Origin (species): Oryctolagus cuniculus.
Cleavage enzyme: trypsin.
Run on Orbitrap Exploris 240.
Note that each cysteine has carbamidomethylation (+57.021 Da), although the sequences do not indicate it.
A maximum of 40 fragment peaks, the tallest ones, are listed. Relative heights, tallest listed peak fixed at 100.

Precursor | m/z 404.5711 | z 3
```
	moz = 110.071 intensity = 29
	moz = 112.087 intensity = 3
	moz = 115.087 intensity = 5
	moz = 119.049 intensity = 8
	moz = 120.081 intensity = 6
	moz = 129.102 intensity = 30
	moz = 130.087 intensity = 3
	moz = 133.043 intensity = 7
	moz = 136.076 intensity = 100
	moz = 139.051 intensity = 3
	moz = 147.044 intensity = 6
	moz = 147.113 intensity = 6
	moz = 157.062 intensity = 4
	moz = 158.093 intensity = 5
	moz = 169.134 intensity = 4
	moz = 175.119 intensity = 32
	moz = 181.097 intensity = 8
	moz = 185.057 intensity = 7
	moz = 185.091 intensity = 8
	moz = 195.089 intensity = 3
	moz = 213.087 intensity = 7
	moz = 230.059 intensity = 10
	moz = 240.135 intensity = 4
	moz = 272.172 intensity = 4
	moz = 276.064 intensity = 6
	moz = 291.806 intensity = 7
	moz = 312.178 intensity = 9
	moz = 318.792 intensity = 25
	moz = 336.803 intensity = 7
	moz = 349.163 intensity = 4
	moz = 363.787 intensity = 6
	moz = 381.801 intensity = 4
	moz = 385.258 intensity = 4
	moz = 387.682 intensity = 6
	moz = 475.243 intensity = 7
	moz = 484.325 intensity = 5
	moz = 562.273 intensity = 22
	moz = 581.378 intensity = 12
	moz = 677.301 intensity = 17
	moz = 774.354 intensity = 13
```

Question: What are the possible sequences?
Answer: HGPGPGKPVLPR (prob. 99%)

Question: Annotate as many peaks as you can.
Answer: 175.119 (y1) | 272.172 (y2) | 385.258 (y3) | 484.325 (y4) | 581.378 (y5) | 195.089 (b2) | 349.163 (b4) | 158.093 (y1-NH3) | 110.071 (immonium H) | 112.087 (immonium R-NH3)

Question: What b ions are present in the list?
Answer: b2 and b4.

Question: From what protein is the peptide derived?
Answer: APC membrane recruitment protein 2 (AMER2, G1STE5), residues 294 to 305.

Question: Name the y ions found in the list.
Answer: y1, y2, y3, y4 and y5.

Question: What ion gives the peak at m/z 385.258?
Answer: The m/z 385.258 peak is y3, meaning the last 3 residues (LPR), charge 1+.